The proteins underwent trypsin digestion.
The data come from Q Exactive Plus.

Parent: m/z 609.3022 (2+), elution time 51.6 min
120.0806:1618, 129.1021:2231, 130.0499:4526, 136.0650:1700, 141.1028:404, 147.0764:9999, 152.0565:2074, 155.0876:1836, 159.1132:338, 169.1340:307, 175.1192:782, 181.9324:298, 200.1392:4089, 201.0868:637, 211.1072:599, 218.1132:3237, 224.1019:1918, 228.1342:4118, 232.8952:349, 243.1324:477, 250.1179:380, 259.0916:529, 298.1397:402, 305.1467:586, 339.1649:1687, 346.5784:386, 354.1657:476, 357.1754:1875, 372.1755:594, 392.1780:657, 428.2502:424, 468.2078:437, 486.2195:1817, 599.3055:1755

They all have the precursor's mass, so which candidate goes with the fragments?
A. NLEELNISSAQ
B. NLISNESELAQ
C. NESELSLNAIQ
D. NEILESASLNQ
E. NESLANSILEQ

NLEELNISSAQ, candidate A.

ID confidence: high
Peaks accounted for:
y1: 147.0764
y1-NH3: 130.0499
b2: 228.1342
a2: 200.1392
y2: 218.1132
b3: 357.1754
b4: 486.2195
b5: 599.3055
b3-H2O: 339.1649
y4: 392.1780
y2-NH3: 201.0868
b2-NH3: 211.1072
int(LEE): 372.1755
y3: 305.1467
int(EE): 259.0916
int(LE): 243.1324
int(LEE-H2O): 354.1657
b4-H2O: 468.2078
int(LNIS): 428.2502